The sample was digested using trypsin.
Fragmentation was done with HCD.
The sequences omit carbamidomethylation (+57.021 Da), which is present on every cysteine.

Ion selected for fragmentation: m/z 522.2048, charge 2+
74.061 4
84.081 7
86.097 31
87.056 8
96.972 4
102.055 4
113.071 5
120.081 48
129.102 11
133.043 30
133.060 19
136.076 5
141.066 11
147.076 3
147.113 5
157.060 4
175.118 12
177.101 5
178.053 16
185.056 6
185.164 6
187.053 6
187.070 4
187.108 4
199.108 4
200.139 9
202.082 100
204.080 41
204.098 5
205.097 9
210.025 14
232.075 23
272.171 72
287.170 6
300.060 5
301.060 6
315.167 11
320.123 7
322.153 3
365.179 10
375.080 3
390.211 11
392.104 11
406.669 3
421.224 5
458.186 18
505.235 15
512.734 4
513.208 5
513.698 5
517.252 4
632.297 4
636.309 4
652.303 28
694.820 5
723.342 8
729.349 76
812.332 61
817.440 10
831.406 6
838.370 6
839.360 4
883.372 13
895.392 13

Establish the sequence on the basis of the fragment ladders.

The precursor ion (m/z 522.2048, charge 2+) has a neutral mass of 1042.395 Da.

y series | from C-terminus | start H2O + H+ (19.018):
y1 175.118: +156.100 = R
y3 390.211: +215.093 = a gap (could be N + T, or Q + S, in either order)
y4 505.235: +115.024 = D
y5 652.303: +147.068 = F
y6 812.332: +160.029 = C(+57.02)
y7 883.372: +71.040 = A
Spacing between the final y ion and MH+: 160.03 = C(+57.02)

Starting from a proton (1.007), the b series reads from the N-terminus:
b2 232.075: +231.068 = a gap (could be A + C(+57.02), in either order)
b3 392.104: +160.029 = C(+57.02)

Together the steps give CACFD<215.093>R, with each open stretch written as its mass.

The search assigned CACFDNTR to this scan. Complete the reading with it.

215.093 = NT (calculated 215.091)
The whole peptide comes to 1042.396 Da, against 1042.395 measured.

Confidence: high, 99%
Assigned peaks: y1+ (175.118), y3+ (390.211), y4+ (505.235), y5+ (652.303), y6+ (812.332), y6++ (406.669), y7+ (883.372), b2+ (232.075), b3+ (392.104), a1+ (133.043), a2+ (204.080), imm T (74.061), imm N (87.056), imm F (120.081)